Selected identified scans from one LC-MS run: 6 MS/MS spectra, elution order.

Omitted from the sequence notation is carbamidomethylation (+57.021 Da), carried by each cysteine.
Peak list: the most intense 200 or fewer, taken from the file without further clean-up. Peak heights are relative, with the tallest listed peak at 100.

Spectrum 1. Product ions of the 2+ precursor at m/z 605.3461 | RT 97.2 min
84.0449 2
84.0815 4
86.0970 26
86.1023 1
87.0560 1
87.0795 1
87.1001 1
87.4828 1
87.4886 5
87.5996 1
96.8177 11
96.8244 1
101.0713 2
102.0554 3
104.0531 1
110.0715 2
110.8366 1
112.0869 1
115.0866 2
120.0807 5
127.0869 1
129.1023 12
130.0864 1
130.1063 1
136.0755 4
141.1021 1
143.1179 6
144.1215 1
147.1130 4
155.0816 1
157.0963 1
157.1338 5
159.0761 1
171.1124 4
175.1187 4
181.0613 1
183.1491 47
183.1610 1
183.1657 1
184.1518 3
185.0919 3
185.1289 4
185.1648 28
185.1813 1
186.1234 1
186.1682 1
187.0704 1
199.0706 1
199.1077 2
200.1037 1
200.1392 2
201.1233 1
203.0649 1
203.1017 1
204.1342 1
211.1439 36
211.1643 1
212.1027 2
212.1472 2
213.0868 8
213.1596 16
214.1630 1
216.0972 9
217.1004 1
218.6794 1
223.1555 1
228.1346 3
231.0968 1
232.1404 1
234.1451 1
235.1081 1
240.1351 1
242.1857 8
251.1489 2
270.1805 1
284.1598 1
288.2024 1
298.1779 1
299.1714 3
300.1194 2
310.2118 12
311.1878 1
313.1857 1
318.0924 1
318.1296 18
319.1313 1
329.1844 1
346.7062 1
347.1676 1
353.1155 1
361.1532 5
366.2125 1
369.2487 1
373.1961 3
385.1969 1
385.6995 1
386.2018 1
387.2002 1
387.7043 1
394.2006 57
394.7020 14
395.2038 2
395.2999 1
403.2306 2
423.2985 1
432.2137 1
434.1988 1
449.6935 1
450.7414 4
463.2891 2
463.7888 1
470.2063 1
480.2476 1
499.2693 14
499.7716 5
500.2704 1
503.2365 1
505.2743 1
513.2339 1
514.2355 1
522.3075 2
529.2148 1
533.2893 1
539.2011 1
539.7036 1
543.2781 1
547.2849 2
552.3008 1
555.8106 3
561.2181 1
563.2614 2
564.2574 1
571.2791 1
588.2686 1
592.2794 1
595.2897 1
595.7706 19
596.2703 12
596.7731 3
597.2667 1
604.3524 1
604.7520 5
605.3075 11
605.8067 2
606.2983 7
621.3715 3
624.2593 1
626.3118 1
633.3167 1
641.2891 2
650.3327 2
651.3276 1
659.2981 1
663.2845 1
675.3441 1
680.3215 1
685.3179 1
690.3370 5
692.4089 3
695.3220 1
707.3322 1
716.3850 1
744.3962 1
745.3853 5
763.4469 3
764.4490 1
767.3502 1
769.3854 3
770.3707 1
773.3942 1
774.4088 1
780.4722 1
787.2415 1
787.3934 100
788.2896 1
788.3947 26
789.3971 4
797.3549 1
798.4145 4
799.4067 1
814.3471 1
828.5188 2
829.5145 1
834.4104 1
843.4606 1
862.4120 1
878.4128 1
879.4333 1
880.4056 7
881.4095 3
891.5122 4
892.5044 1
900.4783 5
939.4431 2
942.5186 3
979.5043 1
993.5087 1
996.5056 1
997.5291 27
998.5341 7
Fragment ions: imm. E-H2O 84.0449, imm. K-NH3 84.0815, imm. L/I 86.0970, imm. Q 101.0713, imm. E 102.0554, int. PG-CO 127.0869, y1-H2O 129.1023, y1-NH3 130.0864, y1-H2O isotope 130.1063, y1 147.1130, int. PG 155.0816, int. GT 159.0761, int. LP-CO 183.1491, int. LP-CO isotope 184.1518, a2 185.1648, a2 isotope 186.1682, int. TE-CO 203.1017, int. LP 211.1439, int. LP isotope 212.1472, int. TE-H2O 213.0868, b2 213.1596, b2 isotope 214.1630, int. TE 231.0968, b3 310.2118, y7-H2O++ 385.1969, y7-H2O++ isotope 385.6995, y7-H2O++ 2nd isotope 386.2018, y7++ 394.2006, y7++ isotope 394.7020, y7++ 2nd isotope 395.2038, a4 395.2999, y3 403.2306, b4 423.2985, y8++ 450.7414, y9++ 499.2693, y9++ isotope 499.7716, y9++ 2nd isotope 500.2704, y10++ 555.8106, y5 633.3167, int. PGTEQQ 641.2891, y6 690.3370, y7-H2O 769.3854, y7-NH3 770.3707, y7 787.3934, y7 isotope 788.3947, y7 2nd isotope 789.3971, y8 900.4783, y9 997.5291, y9 isotope 998.5341
Best match: VLPLPGTEQQK
Match confidence: confident
Other possibilities: nothing close
Molecular formula: C54H92N14O17
Monoisotopic mass: 1208.6765 Da
Explained intensity: 62%

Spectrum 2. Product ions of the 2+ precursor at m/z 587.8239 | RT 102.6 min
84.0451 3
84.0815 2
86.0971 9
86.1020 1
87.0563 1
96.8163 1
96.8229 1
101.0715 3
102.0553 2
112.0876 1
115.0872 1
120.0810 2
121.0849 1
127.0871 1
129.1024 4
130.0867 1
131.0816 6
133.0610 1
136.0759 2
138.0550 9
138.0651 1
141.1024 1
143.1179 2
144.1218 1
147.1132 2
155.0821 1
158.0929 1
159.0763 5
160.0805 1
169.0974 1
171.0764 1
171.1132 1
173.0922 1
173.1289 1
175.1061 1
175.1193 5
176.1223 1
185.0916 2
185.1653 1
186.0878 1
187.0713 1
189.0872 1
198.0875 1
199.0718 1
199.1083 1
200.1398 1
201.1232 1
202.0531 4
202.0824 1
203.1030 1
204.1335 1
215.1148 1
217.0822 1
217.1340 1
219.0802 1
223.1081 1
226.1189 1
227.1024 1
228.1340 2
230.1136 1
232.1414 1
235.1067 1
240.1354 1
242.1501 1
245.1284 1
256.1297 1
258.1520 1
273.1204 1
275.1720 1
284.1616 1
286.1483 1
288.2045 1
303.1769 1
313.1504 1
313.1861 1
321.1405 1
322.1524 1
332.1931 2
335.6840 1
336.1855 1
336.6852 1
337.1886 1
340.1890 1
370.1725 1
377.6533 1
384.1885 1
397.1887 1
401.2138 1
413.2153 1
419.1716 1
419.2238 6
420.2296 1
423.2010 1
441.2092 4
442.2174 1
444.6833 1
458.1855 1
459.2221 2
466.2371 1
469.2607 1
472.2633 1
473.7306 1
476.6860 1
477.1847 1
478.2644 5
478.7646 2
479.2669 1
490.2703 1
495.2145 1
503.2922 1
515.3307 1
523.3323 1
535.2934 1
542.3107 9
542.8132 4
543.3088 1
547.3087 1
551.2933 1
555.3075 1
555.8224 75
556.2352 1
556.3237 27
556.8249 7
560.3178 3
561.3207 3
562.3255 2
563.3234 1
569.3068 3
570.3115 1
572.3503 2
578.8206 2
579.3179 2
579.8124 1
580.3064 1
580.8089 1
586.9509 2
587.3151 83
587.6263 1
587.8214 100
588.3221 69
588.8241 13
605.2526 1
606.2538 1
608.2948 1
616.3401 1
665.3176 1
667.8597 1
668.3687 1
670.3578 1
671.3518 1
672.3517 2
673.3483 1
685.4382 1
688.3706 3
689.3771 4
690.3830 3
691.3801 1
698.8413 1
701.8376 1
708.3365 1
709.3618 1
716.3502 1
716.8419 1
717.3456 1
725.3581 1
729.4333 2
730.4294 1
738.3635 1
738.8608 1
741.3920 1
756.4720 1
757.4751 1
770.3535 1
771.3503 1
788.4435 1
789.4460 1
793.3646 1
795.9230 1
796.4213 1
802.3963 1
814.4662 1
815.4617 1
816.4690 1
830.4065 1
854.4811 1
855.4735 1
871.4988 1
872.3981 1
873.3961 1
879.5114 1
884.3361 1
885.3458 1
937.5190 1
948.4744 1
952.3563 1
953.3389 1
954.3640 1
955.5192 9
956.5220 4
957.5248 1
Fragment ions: imm. L/I 86.0971, imm. R-NH3 112.0876, y1-NH3 158.0929, y1 175.1193, y1 isotope 176.1223, y2-NH3 215.1148, y2 232.1414, b6-NH3++ 322.1524, b3 419.1716, y5 515.3307, parent-CH4SO++ 555.8224, parent-CH4SO++ isotope 556.3237, parent-CH4SO++ 2nd isotope 556.8249, y6 572.3503, parent-H2O++ 578.8206, parent-H2O++ isotope 579.3179, parent++ 587.8214, parent++ isotope 588.3221, parent++ 2nd isotope 588.8241, y7 685.4382, y8 756.4720, y8 isotope 757.4751, y9-NH3 854.4811, y9 871.4988, b9-CH4SO 879.5114
Best match: M[Oxidation]RDAIGGLIGR
Match confidence: probable
Other possibilities: nothing close
Molecular formula: C48H87N17O15S
Monoisotopic mass: 1173.6288 Da
Explained intensity: 52%

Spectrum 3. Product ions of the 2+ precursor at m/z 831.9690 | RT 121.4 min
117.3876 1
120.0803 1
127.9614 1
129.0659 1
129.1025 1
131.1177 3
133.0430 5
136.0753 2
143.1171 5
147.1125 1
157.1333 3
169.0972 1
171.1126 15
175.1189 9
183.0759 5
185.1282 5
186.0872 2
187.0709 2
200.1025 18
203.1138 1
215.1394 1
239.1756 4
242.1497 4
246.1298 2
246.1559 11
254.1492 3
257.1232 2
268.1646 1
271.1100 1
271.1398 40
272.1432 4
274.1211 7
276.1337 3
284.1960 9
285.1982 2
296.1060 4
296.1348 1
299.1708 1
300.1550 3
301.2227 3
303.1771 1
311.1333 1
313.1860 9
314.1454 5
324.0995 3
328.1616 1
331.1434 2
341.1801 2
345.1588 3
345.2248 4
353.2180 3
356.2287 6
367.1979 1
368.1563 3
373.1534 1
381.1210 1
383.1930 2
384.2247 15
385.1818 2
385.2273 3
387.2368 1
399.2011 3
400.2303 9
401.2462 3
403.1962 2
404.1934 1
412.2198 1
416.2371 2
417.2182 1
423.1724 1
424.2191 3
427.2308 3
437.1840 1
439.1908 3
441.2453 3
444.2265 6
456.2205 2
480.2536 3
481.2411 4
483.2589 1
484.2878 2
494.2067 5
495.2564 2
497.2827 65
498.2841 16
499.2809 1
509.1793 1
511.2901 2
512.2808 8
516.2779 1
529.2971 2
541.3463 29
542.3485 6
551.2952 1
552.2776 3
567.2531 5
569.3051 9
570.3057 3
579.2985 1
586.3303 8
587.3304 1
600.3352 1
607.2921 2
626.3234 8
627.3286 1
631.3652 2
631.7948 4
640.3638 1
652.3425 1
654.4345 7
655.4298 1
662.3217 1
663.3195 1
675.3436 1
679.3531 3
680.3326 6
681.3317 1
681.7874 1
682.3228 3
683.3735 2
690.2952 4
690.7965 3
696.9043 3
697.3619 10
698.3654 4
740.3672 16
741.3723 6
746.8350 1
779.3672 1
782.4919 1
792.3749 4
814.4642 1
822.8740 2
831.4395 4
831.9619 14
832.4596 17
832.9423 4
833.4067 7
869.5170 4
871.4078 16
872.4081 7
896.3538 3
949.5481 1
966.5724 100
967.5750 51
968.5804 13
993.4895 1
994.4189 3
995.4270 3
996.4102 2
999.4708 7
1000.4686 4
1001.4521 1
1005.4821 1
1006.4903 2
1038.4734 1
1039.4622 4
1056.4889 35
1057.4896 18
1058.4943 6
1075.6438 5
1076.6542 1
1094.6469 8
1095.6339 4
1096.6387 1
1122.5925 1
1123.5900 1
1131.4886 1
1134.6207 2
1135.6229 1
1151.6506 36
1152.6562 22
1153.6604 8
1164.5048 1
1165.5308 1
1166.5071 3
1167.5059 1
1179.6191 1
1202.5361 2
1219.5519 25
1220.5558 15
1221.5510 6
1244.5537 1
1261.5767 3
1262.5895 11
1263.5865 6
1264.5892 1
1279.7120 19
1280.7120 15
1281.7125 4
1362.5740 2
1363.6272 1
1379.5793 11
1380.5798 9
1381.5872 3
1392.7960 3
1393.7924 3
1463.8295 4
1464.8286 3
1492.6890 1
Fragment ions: int. AL-CO 157.1333, y1 175.1189, b2-NH3 183.0759, int. AL 185.1282, int. QG 186.0872, b2 200.1025, int. LQ 242.1497, y2 246.1559, b3 271.1398, b3 isotope 272.1432, int. LQG 299.1708, int. QAL 313.1860, int. QGQ 314.1454, y3 345.2248, a4 356.2287, b4-NH3 367.1979, b4 384.2247, b4 isotope 385.2273, int. LQGQ 427.2308, int. QALQ 441.2453, a5 484.2878, b5-NH3 495.2564, b5 512.2808, y5 541.3463, y5 isotope 542.3485, b6-H2O 551.2952, b6-NH3 552.2776, b6 569.3051, b6 isotope 570.3057, y12++ 640.3638, y6 654.4345, b7-H2O 679.3531, b7-NH3 680.3326, b7-NH3 isotope 681.3317, y13++ 696.9043, b7 697.3619, b7 isotope 698.3654, y7 782.4919, parent++ 831.9619, parent++ isotope 832.4596, y8 869.5170, y9-NH3 949.5481, y9 966.5724, y9 isotope 967.5750, y9 2nd isotope 968.5804, b11 1122.5925, b11 isotope 1123.5900, y11-NH3 1134.6207, y11-NH3 isotope 1135.6229, y11 1151.6506, y11 isotope 1152.6562, y11 2nd isotope 1153.6604, y12 1279.7120, y12 isotope 1280.7120, y12 2nd isotope 1281.7125, y13 1392.7960, y13 isotope 1393.7924, y14 1463.8295, y14 isotope 1464.8286
Best match: AQALQGQPSQLPVVAR
Match confidence: confident
Other possibilities: nothing close
Molecular formula: C72H123N23O22
Monoisotopic mass: 1661.9213 Da
Explained intensity: 49%
Probably co-isolated: VALCYGQMNEPPGAR, charge 2, m/z 831.89; its peaks: b2 171.1126, b3 284.1960, y3 303.1771, y4 400.2303, b4 444.2265, y5 497.2827, b5 607.2921, y6 626.3234, y7 740.3672, b7 792.3749, y8 871.4078, y9 999.4708, y10 1056.4889, y11 1219.5519, y12 1379.5793

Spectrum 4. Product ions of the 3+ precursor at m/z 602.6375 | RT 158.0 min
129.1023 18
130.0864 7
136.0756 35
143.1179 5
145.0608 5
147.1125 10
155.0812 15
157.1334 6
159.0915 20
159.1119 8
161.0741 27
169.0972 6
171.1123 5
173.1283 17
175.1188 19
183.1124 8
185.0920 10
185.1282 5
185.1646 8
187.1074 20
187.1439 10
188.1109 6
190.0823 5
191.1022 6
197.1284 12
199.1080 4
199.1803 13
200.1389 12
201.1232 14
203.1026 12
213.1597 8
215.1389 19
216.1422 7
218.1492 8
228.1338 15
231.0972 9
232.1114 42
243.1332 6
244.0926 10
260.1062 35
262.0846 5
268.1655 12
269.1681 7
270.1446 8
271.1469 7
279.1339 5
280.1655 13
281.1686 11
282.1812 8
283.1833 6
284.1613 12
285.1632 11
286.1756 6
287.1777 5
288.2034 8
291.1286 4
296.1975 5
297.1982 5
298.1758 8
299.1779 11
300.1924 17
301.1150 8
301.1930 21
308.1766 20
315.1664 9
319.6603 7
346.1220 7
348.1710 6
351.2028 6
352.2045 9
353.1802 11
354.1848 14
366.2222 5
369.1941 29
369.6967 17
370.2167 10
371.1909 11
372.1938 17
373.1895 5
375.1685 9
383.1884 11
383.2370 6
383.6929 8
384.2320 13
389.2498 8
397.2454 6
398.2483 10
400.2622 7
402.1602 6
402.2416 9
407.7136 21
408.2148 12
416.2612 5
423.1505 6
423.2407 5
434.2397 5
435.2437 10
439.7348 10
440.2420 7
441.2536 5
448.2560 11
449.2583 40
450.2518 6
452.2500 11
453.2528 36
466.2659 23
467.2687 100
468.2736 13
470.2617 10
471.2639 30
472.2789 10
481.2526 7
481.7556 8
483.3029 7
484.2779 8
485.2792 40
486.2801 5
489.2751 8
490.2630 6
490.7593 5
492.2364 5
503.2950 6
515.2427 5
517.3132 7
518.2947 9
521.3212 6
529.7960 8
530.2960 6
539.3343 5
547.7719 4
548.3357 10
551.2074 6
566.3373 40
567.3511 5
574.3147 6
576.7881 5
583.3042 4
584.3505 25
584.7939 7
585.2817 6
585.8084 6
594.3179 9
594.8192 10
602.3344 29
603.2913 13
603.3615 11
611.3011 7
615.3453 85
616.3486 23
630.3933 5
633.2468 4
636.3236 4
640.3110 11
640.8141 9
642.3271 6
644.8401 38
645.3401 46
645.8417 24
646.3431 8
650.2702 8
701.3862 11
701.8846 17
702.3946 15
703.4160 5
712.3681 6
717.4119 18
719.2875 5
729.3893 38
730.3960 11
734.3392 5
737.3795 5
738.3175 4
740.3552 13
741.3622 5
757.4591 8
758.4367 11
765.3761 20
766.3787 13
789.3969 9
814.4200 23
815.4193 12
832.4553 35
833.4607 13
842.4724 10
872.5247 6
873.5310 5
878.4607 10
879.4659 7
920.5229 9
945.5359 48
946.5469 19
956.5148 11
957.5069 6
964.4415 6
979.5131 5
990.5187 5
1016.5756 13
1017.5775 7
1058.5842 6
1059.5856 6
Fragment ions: imm. Y 136.0756, b2 145.0608, y1 175.1188, y2 288.2034, y5++ 308.1766, y3 389.2498, b4 423.1505, y4 518.2947, b5 551.2074, y5 615.3453, y5 isotope 616.3486, b6-NH3 633.2468, y6-NH3 712.3681, y6 729.3893, y6 isotope 730.3960, y7 842.4724, y8 956.5148, b9 964.4415
Best match: SGYDQVSININPETIR
Match confidence: probable
Other possibilities: nothing close
Molecular formula: C77H124N22O28
Monoisotopic mass: 1804.8955 Da
Explained intensity: 13%

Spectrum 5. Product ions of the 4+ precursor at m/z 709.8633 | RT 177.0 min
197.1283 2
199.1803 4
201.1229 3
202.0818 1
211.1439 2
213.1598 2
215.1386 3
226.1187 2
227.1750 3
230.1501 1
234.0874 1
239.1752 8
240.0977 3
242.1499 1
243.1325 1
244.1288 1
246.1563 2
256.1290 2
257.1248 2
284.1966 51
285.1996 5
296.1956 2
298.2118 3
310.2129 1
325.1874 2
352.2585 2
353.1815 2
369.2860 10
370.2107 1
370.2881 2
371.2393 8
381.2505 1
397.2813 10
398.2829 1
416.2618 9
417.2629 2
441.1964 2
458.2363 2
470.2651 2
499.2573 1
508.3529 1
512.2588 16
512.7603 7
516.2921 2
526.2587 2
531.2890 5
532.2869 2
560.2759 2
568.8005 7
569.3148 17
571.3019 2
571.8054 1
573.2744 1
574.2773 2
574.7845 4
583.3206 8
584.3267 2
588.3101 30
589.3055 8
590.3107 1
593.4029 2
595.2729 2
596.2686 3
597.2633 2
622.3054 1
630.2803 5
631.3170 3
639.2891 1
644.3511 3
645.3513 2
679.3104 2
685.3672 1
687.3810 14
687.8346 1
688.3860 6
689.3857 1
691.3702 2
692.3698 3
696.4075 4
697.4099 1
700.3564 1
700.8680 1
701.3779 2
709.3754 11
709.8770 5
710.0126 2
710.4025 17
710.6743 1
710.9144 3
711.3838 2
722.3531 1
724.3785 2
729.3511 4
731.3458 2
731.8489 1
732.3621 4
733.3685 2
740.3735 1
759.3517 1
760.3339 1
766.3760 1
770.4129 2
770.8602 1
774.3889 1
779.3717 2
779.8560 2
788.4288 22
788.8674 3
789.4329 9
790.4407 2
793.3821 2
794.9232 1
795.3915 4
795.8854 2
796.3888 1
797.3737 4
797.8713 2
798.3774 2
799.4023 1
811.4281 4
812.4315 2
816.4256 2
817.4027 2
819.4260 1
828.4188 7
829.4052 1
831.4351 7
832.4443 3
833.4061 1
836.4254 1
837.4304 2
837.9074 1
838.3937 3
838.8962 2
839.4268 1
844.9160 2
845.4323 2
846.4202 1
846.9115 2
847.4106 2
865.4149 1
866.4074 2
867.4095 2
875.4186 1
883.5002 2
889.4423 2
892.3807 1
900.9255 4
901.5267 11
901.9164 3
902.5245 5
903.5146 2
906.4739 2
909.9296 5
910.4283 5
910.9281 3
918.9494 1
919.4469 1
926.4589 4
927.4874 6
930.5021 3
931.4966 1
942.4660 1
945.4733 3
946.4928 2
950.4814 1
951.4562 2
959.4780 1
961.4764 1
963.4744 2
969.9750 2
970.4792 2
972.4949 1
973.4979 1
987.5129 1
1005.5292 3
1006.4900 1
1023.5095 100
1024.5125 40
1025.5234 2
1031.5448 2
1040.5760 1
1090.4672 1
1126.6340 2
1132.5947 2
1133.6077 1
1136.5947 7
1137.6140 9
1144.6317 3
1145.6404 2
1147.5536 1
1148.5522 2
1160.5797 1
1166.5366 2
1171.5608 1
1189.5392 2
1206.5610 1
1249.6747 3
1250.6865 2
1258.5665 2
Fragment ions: int. VGS-H2O 226.1187, b2-NH3 240.0977, int. GIA 242.1499, int. VGS 244.1288, y2 246.1563, b2 257.1248, b3-NH3 353.1815, b3 370.2107, y4 416.2618, y4 isotope 417.2629, y5 531.2890, y6 588.3101, b10-NH3++ 595.2729, b5-H2O 596.2686, y7 687.3810, b12-H2O++ 687.8346, y7 isotope 688.3860, y7 2nd isotope 689.3857, b13-H2O++ 731.3458, b13-H2O++ isotope 731.8489, y8-H2O 770.4129, y8 788.4288, b14-NH3++ 788.8674, y8 isotope 789.4329, y8 2nd isotope 790.4407, b14++ 797.3737, b14++ isotope 797.8713, b14++ 2nd isotope 798.3774, b15-H2O++ 837.9074, b15-NH3++ 838.3937, b15-NH3++ isotope 838.8962, b15++ 846.9115, b15++ isotope 847.4106, b16-H2O++ 866.4074, b16++ 875.4186, y9-H2O 883.5002, b17-H2O++ 909.9296, b17-H2O++ isotope 910.4283, b17-H2O++ 2nd isotope 910.9281, b9-NH3 1090.4672, y12 1144.6317, y12 isotope 1145.6404, b10-NH3 1189.5392, b10 1206.5610
Best match: QQIEDYDKSVSVSNVGSVLTVGDGIAR
Match confidence: probable
Other possibilities: nothing close
Molecular formula: C120H198N34O45
Monoisotopic mass: 2835.4250 Da
Explained intensity: 22%
Probably co-isolated: VALLPDDLPDPVR, charge 2, m/z 710.40; its peaks: b3 284.1966, y3 371.2393, b4 397.2813, y5 583.3206, y6 696.4075, y7 811.4281, y8 926.4589, y9 1023.5095, y10 1136.5947, y11 1249.6747

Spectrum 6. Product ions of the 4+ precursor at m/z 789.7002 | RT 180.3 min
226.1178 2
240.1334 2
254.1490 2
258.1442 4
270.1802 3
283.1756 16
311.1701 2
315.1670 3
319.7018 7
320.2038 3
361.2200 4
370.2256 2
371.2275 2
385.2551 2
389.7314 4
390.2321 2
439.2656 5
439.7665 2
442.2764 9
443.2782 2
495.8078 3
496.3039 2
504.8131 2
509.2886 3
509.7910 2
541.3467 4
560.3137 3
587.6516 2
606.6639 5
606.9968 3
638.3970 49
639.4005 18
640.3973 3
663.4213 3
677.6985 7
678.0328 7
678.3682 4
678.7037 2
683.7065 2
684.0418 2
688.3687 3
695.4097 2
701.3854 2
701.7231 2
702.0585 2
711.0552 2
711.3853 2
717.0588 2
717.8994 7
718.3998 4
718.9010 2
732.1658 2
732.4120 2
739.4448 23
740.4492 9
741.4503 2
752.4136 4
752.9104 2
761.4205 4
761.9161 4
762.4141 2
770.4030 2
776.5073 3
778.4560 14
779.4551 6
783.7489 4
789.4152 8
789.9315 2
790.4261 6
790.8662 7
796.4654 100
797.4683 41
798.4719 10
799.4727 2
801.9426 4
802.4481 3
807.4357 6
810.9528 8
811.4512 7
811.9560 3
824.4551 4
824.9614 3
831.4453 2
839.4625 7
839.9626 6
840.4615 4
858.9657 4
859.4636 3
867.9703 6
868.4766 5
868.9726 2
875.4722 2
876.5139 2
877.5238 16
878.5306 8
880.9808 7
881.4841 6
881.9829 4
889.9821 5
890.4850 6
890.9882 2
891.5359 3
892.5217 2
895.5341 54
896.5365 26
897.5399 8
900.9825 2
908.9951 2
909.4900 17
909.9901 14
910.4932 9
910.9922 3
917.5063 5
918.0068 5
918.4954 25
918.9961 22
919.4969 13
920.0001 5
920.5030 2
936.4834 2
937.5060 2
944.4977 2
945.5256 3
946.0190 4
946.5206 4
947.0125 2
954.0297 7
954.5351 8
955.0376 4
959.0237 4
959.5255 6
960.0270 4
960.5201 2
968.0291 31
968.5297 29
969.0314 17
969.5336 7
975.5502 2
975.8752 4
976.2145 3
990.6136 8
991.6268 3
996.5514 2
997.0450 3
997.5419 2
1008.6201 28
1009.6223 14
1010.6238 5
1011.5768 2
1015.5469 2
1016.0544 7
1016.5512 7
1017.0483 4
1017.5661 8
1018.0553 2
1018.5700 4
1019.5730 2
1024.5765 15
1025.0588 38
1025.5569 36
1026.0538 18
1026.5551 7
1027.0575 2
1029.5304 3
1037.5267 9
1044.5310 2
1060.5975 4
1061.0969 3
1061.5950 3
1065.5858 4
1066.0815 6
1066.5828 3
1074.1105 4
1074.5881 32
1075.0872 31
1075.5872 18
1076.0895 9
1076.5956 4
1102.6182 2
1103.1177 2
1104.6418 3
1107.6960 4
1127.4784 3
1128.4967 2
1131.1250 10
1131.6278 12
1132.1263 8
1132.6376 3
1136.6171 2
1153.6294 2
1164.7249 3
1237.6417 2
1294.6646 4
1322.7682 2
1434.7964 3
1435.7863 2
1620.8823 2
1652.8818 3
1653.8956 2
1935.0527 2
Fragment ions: b5-NH3++ 240.1334, int. VPG 254.1490, int. VGT 258.1442, int. GVI 270.1802, a3 283.1756, b3 311.1701, int. VGTG 315.1670, y6++ 319.7018, y6++ isotope 320.2038, y7-H2O++ 361.2200, y7++ 370.2256, int. TGVI 371.2275, y3 385.2551, y8-H2O++ 389.7314, y8-H2O++ isotope 390.2321, y9-H2O++ 439.2656, y9-H2O++ isotope 439.7665, y4 442.2764, y4 isotope 443.2782, y10-H2O++ 495.8078, y10++ 504.8131, y5 541.3467, y6 638.3970, y6 isotope 639.4005, b22+++ 683.7065, b22+++ isotope 684.0418, y7 739.4448, y7 isotope 740.4492, y7 2nd isotope 741.4503, y8-H2O 778.4560, y8-H2O isotope 779.4551, y8 796.4654, y8 isotope 797.4683, y8 2nd isotope 798.4719, y8 3rd isotope 799.4727, b17++ 824.4551, b17++ isotope 824.9614, b18-H2O++ 858.9657, b18-H2O++ isotope 859.4636, b18++ 867.9703, b18++ isotope 868.4766, b18++ 2nd isotope 868.9726, y9-H2O 877.5238, y9-H2O isotope 878.5306, y9 895.5341, y9 isotope 896.5365, y9 2nd isotope 897.5399, b19-NH3++ 908.9951, b19++ 917.5063, b19++ isotope 918.0068, b20-NH3++ 937.5060, b20++ 946.0190, b20++ isotope 946.5206, y10-H2O 990.6136, b21++ 996.5514, b21++ isotope 997.0450, b21++ 2nd isotope 997.5419, y10 1008.6201, y10 isotope 1009.6223, y10 2nd isotope 1010.6238, b22-H2O++ 1016.0544, b22-H2O++ isotope 1016.5512, b22-H2O++ 2nd isotope 1017.0483, y22-H2O++ 1017.5661, b22++ 1025.0588, b22++ isotope 1025.5569, b22++ 2nd isotope 1026.0538, b22++ 3rd isotope 1026.5551, b23-H2O++ 1065.5858, b23-H2O++ isotope 1066.0815, b23-H2O++ 2nd isotope 1066.5828, b23++ 1074.5881, b23++ isotope 1075.0872, b23++ 2nd isotope 1075.5872, b23++ 3rd isotope 1076.0895, b11 1104.6418, y11 1107.6960, b24++ 1131.1250, b24++ isotope 1131.6278, b24++ 2nd isotope 1132.1263, b24++ 3rd isotope 1132.6376, y14 1322.7682, b31++ 1434.7964
Best match: NVPGKPGLLLDKDGSGVSVGTGVIVGTPVGPLR
Match confidence: confident
Other possibilities: nothing close
Molecular formula: C140H239N39O43
Monoisotopic mass: 3154.7714 Da
Explained intensity: 60%

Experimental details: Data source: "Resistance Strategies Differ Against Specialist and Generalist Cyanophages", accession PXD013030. The sample: organism: Synechococcus; treatment: uninfected. Enzyme: trypsin. Setup: Q Exactive, HCD.